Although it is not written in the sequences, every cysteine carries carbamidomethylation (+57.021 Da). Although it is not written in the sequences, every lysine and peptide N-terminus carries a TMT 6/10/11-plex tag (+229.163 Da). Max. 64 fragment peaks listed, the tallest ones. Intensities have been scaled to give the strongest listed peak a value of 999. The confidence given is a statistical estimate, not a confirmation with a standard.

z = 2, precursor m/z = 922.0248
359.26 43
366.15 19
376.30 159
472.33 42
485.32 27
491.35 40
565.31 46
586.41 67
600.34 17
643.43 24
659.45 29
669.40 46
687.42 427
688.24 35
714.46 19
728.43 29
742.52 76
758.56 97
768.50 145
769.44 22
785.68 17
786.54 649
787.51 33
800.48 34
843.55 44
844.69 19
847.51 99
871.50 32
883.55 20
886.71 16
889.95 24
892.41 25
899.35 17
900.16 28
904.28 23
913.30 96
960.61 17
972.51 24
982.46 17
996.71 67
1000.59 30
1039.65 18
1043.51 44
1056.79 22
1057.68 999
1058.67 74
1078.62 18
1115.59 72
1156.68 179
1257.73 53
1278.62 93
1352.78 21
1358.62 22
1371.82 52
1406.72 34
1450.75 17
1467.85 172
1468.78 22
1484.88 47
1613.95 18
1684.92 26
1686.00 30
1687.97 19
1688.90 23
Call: ELNTVPICPVDK - confident
PTMs: only the fixed ones | Mass error: +1.3 ppm | Share of listed intensity explained: 76% | Cleavages seen: 8 of 11 | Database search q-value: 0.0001 | Source protein: TNF receptor-associated factor 5 (TRAF5, O00463) | Organism: Homo sapiens | Measured neutral mass: 1842.035 Da | Residues whose order the peaks leave open: T4-V5, C8-V10
Annotated peaks: 376.30: y_1, 472.33: b_2, 491.35: y_2, 586.41: b_3, 659.45: a_4, 687.42: y_4 or b_4, 758.56: a_5, 768.50: b_5-H2O, 786.54: b_5, 787.51: b_5 iso1, 847.51: y_5, 883.55: b_6, 913.30: parent-H2O^2, 960.61: y_6, 996.71: b_7, 1039.65: y_7-H2O, 1057.68: y_7, 1058.67: y_7 iso1, 1156.68: y_8 or b_8, 1257.73: y_9, 1352.78: b_10, 1371.82: y_10, 1450.75: b_11-NH3, 1467.85: b_11, 1468.78: b_11 iso1, 1484.88: y_11

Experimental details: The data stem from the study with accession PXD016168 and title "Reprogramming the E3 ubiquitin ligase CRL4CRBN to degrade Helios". Sample from Homo sapiens. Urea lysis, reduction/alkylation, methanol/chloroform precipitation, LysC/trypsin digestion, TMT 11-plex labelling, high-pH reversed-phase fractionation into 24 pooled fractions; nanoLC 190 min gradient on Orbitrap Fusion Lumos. Sample details: run type: fraction series; strain: Jurkat; material: cells; health: T-cell acute lymphoblastic leukemia cell line; time: 4 hours; tmt channels: vehicle (DMSO) x3, ALV1 1 µM, ALV2 1 µM; fraction: 10. Protein digestion was performed with trypsin. Spectra from Orbitrap Fusion Lumos, fragmentation method CID. The fragment scans are low resolution (about ±0.5 m/z).